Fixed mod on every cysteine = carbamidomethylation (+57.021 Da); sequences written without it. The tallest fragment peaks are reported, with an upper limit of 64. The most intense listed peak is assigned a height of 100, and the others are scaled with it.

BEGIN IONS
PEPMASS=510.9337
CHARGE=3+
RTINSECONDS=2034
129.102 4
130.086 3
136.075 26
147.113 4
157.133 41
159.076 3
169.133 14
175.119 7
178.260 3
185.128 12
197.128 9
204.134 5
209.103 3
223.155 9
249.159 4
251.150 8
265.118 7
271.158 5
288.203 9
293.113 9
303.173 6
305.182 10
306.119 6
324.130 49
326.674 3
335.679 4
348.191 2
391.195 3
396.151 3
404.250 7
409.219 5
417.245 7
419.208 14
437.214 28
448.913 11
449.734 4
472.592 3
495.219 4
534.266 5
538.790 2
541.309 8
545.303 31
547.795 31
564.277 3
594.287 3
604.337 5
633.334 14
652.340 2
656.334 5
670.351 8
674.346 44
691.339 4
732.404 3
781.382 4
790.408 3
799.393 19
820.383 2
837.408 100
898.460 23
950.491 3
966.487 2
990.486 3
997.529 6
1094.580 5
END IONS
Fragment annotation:
- 147.113: y1 +K
- 204.134: y2 +G
- 305.182: y3 +T
- 404.250: y4 +V
- 541.309: y5 +H
- 271.158: y5++
- 670.351: y6 +E
- 335.679: y6++
- 799.393: y7 +E
- 898.460: y8 +V
- 449.734: y8++
- 997.529: y9 +V
- 1094.580: y10 +P
- 547.795: y10++
- 604.337: y11++ +I
- 448.913: y12+++ +H
- 472.592: y13+++ +A
- 324.130: b3 +DAH
- 437.214: b4 +I
- 534.266: b5 +P
- 633.334: b6 +V
- 732.404: b7 +V
- 990.486: b9 +EE
- 564.277: b10++ +H
- 129.102: y1-H2O
- 130.086: y1-NH3
- 652.340: y6-H2O
- 326.674: y6-H2O++
- 781.382: y7-H2O
- 391.195: y7-H2O++
- 538.790: y10-H2O++
- 306.119: b3-H2O
- 419.208: b4-H2O
- 159.076: a2
- 409.219: a4
- 169.133: internal PV-CO
- 197.128: internal PV
- 209.103: internal AH
- 223.155: internal HI-CO
- 251.150: internal HI
- 396.151: internal EEH
- 495.219: internal VEEH
- 691.339: internal PVVEEH
Best match: DAHIPVVEEHVTGK [0.99]
Formula: C67H107N19O22; Intensity explained: 53%; Bond coverage: 13 of 13; Source protein: Microtubule-associated protein (MAP2, A0A8I5R684); Residues whose order the peaks leave open: none
Probably co-isolated: ALYEQEIR/2 at m/z 511.27, with y1 175.119, b2 185.128, y2 288.203, b3 348.191, y3 417.245, y4 545.303, y5 674.346, y6 837.408, y7 950.491

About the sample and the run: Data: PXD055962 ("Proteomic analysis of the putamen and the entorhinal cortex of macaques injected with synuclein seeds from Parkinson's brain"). Experimental condition: organism: Papio (baboon). Proteolytic enzyme: trypsin. The instrument was Orbitrap Fusion Lumos, and the fragmentation method was HCD.